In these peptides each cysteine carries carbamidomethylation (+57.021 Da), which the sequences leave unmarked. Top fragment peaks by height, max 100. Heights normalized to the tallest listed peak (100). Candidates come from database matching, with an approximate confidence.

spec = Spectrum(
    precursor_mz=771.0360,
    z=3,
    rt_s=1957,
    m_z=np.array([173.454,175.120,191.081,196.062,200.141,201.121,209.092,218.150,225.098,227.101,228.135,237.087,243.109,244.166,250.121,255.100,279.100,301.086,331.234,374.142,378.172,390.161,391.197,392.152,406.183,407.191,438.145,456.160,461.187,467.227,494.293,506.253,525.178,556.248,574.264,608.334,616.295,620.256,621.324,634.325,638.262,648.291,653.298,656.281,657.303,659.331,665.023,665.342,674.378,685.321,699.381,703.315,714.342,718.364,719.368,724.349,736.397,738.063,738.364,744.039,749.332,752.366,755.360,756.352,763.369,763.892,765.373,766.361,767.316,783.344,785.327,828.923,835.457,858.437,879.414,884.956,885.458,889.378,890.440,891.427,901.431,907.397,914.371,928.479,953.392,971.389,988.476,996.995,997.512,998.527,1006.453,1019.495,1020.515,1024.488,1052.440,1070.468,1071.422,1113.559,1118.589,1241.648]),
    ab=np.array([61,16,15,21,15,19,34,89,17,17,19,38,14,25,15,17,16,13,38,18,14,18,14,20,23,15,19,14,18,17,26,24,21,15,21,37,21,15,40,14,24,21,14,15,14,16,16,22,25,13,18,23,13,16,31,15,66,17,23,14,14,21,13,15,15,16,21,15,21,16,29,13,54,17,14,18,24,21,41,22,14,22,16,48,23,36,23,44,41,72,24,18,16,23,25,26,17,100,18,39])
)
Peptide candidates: {"[+42.0106]-EM[+15.9949]HSLEEGVKDYVQNYLAK": 0.60, "another sequence or form": 0.40}
Ions assigned: 201.121 y2-NH3 | 218.150 y2 | 225.098 internal HS | 228.135 internal VQ | 243.109 internal QN | 279.100 internal DY | 301.086 b2-H2O | 331.234 y3 | 391.197 internal YVQ | 407.191 internal KDY | 438.145 b3-H2O | 456.160 b3 | 467.227 internal HSLE | 494.293 y4 | 525.178 b4-H2O | 608.334 y5 | 621.324 y10 2+ | 638.262 b5-H2O | 648.291 b11-H2O 2+ | 656.281 b5 | 699.381 y12 2+ | 719.368 y6-NH3 | 736.397 y6 | 763.892 y13 2+ | 765.373 precursor-NH3 3+ | 767.316 b6-H2O | 785.327 b6 | 835.457 y7 | 884.956 y15 2+ | 885.458 y15 2+ iso1 | 914.371 b7 | 928.479 y16 2+ | 971.389 b8 | 988.476 y17-NH3 2+ | 996.995 y17 2+ | 998.527 y8 | 1006.453 b9-CH4SO | 1052.440 b9-H2O | 1113.559 y9 | 1241.648 y10

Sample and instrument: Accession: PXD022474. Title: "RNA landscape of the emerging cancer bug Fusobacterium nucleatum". Sample source (organism): Fusobacterium nucleatum subsp. nucleatum ATCC 23726. The sample: strain: ATCC 23726. The sample was digested using trypsin. Setup: Orbitrap Fusion, HCD.